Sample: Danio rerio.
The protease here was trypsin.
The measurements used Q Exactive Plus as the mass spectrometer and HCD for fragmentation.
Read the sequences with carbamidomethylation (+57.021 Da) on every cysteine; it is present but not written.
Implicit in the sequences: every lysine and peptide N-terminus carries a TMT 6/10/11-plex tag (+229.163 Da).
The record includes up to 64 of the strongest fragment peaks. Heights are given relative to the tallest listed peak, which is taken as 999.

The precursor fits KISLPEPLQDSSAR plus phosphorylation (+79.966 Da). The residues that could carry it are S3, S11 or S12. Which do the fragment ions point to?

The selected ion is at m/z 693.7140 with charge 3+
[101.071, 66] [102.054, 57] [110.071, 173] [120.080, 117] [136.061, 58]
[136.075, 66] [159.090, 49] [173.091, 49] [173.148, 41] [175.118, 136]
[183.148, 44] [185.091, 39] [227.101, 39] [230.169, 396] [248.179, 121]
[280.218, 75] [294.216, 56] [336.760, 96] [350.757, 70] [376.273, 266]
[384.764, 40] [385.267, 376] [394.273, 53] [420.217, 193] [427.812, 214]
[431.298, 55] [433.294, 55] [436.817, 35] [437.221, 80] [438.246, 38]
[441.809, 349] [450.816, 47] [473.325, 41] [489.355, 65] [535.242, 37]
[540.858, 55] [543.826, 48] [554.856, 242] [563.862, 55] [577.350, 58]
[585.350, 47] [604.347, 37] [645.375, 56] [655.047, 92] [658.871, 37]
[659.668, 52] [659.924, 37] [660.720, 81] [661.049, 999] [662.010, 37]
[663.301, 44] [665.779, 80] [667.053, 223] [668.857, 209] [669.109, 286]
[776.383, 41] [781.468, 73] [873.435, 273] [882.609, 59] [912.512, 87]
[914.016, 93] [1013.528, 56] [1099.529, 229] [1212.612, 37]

Answer: S3 (KIS[Phospho]LPEPLQDSSAR). Evidence: y4 at 420.217, y8 at 873.435 and y10 at 1099.529. Fits S3. Does not fit S11. The assignment to S3 agrees with y4 at 420.217, y8 at 873.435 and y10 at 1099.529, while the assignment to S12 does not.

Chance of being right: 0.99
Annotation:
Q immonium: 101.07
E immonium: 102.05
y1: 175.12
int. PE: 227.10
cleaved tag: 230.17
b1(2+): 294.22
b2(2+): 350.76
b3-98(2+): 385.27
y4: 420.22
y8(2+): 437.22
b4-98(2+): 441.81
y5: 535.24
b6-98(2+): 554.86
b8-98(2+): 659.92
precursor-98(3+): 661.05
y6: 663.30
y7: 776.38
b10-98(2+): 781.47
y8: 873.44
b4-98: 882.61
y10: 1099.53
y11: 1212.61